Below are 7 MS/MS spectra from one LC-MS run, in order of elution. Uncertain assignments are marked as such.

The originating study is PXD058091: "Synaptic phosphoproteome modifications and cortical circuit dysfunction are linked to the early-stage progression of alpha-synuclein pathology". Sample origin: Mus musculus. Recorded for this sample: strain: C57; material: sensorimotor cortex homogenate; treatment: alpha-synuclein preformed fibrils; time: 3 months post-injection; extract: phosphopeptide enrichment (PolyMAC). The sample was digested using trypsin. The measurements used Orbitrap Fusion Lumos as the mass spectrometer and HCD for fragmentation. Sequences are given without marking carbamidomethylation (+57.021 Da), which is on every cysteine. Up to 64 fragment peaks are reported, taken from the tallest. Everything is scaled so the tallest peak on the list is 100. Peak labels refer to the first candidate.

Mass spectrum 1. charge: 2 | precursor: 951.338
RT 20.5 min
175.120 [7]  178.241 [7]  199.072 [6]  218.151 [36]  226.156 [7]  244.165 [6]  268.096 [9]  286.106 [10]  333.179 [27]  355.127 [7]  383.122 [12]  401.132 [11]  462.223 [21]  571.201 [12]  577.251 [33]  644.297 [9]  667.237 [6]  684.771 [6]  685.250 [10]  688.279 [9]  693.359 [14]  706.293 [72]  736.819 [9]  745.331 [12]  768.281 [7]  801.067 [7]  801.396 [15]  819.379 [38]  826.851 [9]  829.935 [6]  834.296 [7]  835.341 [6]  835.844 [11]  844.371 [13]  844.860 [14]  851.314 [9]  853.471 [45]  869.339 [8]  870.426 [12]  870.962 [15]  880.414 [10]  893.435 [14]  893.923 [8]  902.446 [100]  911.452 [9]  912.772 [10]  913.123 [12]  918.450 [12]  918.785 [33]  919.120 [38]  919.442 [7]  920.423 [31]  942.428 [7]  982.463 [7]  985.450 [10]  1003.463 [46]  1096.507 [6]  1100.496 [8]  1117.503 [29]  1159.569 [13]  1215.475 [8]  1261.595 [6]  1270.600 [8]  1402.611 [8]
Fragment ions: y2 +AK (218.15) | y3 +D (333.18) | y4 +E (462.22) | y5 +D (577.25) | y6 +E (706.29) | y7 +I (819.38) | y8 +T (920.42) | y10 +NT[Phospho] (1215.48) | y6-H2O (688.28) | y9-H3PO4 (1003.46) | y10-H3PO4 (1117.50) | b2-H3PO4 (199.07) | b3-H3PO4 (286.11) | b4-H3PO4 (401.13)
Interpretation: ES[Phospho]SDSTNT[Phospho]TIEDEDAK (35%); alternatively ESS[Phospho]DSTNT[Phospho]TIEDEDAK (30%); alternatively ESSDS[Phospho]TNT[Phospho]TIEDEDAK (25%)
Positional isomers that this scan does not fully resolve.

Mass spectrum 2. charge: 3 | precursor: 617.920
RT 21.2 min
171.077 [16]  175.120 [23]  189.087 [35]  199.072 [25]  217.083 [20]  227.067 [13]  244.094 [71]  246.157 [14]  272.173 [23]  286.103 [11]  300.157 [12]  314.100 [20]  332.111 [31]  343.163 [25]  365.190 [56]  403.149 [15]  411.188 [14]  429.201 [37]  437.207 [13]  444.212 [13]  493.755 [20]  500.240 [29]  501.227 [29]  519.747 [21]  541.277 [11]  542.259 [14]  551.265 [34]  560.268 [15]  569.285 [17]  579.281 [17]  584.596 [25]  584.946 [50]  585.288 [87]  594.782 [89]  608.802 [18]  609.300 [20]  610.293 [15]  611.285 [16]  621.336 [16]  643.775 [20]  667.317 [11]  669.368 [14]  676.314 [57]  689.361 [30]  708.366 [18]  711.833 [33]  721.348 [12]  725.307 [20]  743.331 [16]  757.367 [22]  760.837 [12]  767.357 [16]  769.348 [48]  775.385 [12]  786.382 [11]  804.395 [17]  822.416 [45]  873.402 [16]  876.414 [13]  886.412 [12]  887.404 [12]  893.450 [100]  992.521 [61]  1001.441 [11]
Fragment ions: y1 +R (175.12) | y2 +A (246.16) | y6 (689.36) | y7 +D (804.40) | y11^2+ (643.78) | y12^2+ +Y (725.31) | b2 +DT (217.08) | b3 +D (332.11) | b4 +A (403.15) | y7-H2O (786.38) | y8-H3PO4 (873.40) | y8-H3PO4^2+ (437.21) | y9-H3PO4^2+ (493.76) | y10-H3PO4^2+ (551.27) | y11-H3PO4^2+ (594.78) | y12-H3PO4^2+ (676.31) | y13-H3PO4^2+ (711.83) | y14-H3PO4^2+ (769.35) | b2-H2O (199.07) | b3-H2O (314.10) | a2 (189.09) | int(GEKE) (444.21)
Interpretation: DTDAYSDLS[Phospho]DGEKEAR (99%)

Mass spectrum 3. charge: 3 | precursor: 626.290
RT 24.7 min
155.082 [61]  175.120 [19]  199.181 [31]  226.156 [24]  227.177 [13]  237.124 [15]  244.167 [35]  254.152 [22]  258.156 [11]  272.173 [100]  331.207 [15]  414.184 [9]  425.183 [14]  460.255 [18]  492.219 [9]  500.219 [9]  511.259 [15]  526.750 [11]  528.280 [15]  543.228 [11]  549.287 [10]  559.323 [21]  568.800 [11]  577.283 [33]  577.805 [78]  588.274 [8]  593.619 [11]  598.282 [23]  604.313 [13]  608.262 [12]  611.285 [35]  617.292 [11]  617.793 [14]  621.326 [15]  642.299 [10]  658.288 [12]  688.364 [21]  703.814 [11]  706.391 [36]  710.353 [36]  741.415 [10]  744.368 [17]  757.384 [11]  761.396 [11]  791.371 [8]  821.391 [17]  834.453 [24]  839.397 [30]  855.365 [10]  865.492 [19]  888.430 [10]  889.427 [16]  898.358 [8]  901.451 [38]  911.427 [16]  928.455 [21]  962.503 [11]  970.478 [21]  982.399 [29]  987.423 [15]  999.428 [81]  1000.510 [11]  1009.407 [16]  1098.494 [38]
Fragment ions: y1 +R (175.12) | y3 +GV (331.21) | y4 +E (460.26) | y5 +V (559.32) | y6 +F (706.39) | y7 +Q (834.45) | y8 +Q (962.50) | b2 +RT (258.16) | b4 +SM[Oxidation] (492.22) | precursor-H3PO4^3+ (593.62)
Interpretation: RTSM[Oxidation]GGT[Phospho]QQQFVEGVR (80%); alternatively RTS[Phospho]M[Oxidation]GGTQQQFVEGVR (10%)
Positional isomers that this scan does not fully resolve.

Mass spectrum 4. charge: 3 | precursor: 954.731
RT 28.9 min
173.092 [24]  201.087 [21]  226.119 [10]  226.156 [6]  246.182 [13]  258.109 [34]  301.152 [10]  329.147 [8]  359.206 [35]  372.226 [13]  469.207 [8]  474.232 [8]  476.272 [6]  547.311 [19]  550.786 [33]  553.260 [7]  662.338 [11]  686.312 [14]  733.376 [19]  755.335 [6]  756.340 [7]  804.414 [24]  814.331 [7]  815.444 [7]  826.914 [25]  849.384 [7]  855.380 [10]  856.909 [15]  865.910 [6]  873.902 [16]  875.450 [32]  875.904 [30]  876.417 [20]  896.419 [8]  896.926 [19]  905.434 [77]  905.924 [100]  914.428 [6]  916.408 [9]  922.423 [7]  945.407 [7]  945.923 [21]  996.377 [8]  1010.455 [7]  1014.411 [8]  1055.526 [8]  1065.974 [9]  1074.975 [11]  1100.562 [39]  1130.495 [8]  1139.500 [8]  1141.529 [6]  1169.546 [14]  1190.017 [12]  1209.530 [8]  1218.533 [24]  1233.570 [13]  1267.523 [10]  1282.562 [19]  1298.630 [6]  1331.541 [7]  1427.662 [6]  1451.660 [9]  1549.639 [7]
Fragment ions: y2 +VK (246.18) | y4 +TE (476.27) | y5 +A (547.31) | y6 +D (662.34) | y7 +A (733.38) | y8 +A (804.41) | y9 +A (875.45) | y11 +PQ (1100.56) | y11^2+ (550.79) | y16^2+ (875.90) | y23^2+ (1267.52) | y25^2+ +GA (1331.54) | b2 +AE (201.09) | b3 +G (258.11) | b4 +A (329.15) | y13-H3PO4 (1298.63) | y14-H3PO4 (1427.66) | y16-H3PO4^2+ (826.91) | y18-H3PO4^2+ (945.92) | y19-H3PO4^2+ (1010.46) | y20-H3PO4^2+ (1074.98) | y21-H3PO4^2+ (1139.50) | y22-H3PO4^2+ (1190.02) | y23-H3PO4^2+ (1218.53) | y25-H3PO4^2+ (1282.56) | b6-H2O (469.21) | b11-H3PO4 (1014.41) | a2 (173.09) | a4 (301.15) | int(PQ) (226.12) | int(PK) (226.16)
Interpretation: AEGAGTEEEGT[Phospho]PKES[Phospho]EPQAAADATEVK (99%)

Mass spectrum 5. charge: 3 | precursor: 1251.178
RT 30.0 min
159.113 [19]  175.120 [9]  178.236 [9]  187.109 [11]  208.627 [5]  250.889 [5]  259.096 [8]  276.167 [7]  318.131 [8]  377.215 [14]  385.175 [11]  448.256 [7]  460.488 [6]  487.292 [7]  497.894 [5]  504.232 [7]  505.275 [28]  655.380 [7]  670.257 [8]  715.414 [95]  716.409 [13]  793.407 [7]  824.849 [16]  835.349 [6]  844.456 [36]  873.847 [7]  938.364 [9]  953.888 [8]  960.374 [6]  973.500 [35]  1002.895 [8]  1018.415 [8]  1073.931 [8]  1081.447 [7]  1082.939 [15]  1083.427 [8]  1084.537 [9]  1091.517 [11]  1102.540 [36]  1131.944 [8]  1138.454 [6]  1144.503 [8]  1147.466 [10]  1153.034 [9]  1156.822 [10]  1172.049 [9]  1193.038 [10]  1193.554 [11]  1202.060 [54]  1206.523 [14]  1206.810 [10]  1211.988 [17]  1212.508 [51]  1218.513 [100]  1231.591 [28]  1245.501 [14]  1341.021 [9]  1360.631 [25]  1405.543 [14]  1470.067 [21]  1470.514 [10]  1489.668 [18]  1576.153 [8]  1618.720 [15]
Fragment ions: y1 +R (175.12) | y2 +T (276.17) | y3 +T (377.22) | y4 +A (448.26) | y5 +G (505.28) | y7 +PL (715.41) | y8 +E (844.46) | y9 +E (973.50) | y10 +E (1102.54) | y11 +E (1231.59) | y12 +E (1360.63) | y13 +E (1489.67) | y14 +E (1618.72) | b2 +SV (187.11) | b5 +SET (504.23) | b8 +SED (835.35) | b10 +KK (1091.52) | b15^2+ (873.85) | b16^2+ +E (938.36) | b17^2+ +E (1002.90) | b19^2+ +EE (1131.94) | y10-H2O (1084.54) | b4-H2O (385.18) | b15-H3PO4^2+ (824.85) | b17-H3PO4^2+ (953.89) | b18-H3PO4^2+ (1018.42) | b19-H3PO4^2+ (1082.94) | b20-H3PO4^2+ (1147.47) | b21-H3PO4^2+ (1211.99) | b23-H3PO4^2+ (1341.02) | b24-H3PO4^2+ (1405.54) | b25-H3PO4^2+ (1470.07) | a2 (159.11) | precursor-H3PO4^3+ (1218.51) | precursor-NH3^3+ (1245.50) | int(EE) (259.10) | int(SET) (318.13)
Interpretation: SVSETSEDKKDEES[Phospho]DEEEEEEEEEEPLGATTR (70%); alternatively SVSETS[Phospho]EDKKDEESDEEEEEEEEEEPLGATTR (20%)
Positional isomers that this scan does not fully resolve.

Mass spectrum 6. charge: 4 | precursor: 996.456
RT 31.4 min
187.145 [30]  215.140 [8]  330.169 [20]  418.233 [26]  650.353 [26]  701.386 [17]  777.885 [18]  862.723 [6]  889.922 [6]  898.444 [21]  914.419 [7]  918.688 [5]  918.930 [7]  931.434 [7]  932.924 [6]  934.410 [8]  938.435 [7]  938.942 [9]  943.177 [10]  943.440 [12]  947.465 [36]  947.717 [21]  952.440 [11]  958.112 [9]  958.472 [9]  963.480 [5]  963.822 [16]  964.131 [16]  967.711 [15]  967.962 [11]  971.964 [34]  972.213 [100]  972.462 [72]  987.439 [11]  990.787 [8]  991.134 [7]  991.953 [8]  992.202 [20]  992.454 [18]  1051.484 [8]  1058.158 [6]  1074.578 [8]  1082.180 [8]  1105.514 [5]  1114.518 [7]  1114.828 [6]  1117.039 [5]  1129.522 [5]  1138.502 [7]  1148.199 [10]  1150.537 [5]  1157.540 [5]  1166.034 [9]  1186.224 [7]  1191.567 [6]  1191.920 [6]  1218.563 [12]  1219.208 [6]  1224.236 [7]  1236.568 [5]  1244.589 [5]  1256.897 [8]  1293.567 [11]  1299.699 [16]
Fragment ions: y4 (418.23) | y7 +PSV (701.39) | y11 (1074.58) | y13 +PQ (1299.70) | y13^2+ (650.35) | y18^2+ (938.94) | y22^2+ (1166.03) | y28^3+ (990.79) | y35^3+ (1218.56) | y36^3+ +D (1256.90) | b2 +TI (215.14) | b3 +D (330.17) | b18^2+ (932.92) | y20-NH3^2+ (1051.48) | y22-H3PO4^2+ (1117.04) | y22-NH3^2+ (1157.54) | b16-H3PO4^2+ (777.89) | b25-H3PO4^2+ (1293.57) | a2 (187.15) | precursor-H3PO4^4+ (971.96) | precursor-H2O^4+ (991.95) | precursor-NH3^4+ (992.20) | precursor-H3PO4^4+ isotope (972.21) | precursor-H3PO4^4+ 2nd isotope (972.46) | precursor-NH3^4+ isotope (992.45)
Interpretation: TIDLGAAAHYTGDKAS[Phospho]PDQNAS[Phospho]THTPQSSAKPSVPSSK (35%); alternatively TIDLGAAAHYTGDKAS[Phospho]PDQNASTHT[Phospho]PQSSAKPSVPSSK (25%); alternatively TIDLGAAAHYTGDKAS[Phospho]PDQNAST[Phospho]HTPQSSAKPSVPSSK (15%)
Positional isomers that this scan does not fully resolve.

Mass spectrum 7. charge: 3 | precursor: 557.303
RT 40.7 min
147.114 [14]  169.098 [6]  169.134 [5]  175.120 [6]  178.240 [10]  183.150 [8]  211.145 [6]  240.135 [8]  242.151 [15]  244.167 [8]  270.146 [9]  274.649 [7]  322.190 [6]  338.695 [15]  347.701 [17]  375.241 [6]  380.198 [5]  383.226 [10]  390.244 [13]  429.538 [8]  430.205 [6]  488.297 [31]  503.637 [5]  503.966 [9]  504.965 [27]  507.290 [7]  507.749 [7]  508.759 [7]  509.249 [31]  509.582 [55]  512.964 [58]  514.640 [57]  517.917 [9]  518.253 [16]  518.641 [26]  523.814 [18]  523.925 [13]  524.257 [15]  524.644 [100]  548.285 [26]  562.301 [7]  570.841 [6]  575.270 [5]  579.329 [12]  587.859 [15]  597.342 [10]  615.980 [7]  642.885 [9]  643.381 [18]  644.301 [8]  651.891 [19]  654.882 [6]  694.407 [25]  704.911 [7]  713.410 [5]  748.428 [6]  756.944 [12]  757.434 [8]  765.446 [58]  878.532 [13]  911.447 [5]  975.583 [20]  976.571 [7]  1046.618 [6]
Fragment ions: y1 +K (147.11) | y5 (694.41) | y6 +A (765.45) | y6^2+ (383.23) | y7 +I (878.53) | y8 +P (975.58) | y8^2+ (488.30) | y9 +A (1046.62) | y9^2+ (523.81) | y10^2+ +K (587.86) | y11^2+ +Q (651.89) | y11-NH3^2+ (643.38) | b3-H3PO4 (270.15) | b6-H3PO4 (597.34) | b13-H3PO4^2+ (713.41) | precursor-H3PO4^3+ (524.64)
Interpretation: S[Phospho]SIQKAPIAFRPFK (75%); alternatively SS[Phospho]IQKAPIAFRPFK (25%)
Positional isomers that this scan does not fully resolve.